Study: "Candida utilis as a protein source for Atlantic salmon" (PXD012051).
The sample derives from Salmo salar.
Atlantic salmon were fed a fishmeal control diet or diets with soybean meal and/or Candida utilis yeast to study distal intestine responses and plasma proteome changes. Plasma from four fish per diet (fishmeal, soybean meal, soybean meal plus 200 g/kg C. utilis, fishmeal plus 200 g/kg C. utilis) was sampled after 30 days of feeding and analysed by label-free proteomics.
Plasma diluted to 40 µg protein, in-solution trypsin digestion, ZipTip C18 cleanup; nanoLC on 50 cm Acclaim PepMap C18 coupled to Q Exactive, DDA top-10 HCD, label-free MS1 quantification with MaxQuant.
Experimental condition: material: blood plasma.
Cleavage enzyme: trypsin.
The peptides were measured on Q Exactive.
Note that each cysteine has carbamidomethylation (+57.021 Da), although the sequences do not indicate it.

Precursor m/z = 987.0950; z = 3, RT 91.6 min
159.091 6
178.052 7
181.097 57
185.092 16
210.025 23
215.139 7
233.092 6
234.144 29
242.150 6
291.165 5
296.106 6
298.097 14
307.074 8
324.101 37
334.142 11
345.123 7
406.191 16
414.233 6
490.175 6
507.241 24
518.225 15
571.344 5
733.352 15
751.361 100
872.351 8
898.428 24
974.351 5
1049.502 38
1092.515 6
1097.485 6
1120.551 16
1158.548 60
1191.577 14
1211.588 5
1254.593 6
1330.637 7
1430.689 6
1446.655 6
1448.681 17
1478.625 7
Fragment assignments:
215.139,int(TL)
234.144,y2
242.150,int(LQ)
296.106,a2
324.101,b2
406.191,y4
507.241,y5
518.225,int(PFTGD)
733.352,y7-H2O
751.361,y7
898.428,y8
1158.548,y10
1330.637,y12
Peptide: YCTTLQYSDASSHDTAPYFPFTGDSK
Probability: 0.90
Alternative assignments: nothing close
PTMs: only the fixed ones; Elemental formula: C131H183N31O46S; Calculated mass: 2958.2654 Da; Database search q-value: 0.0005; Neutral mass: 2958.263 Da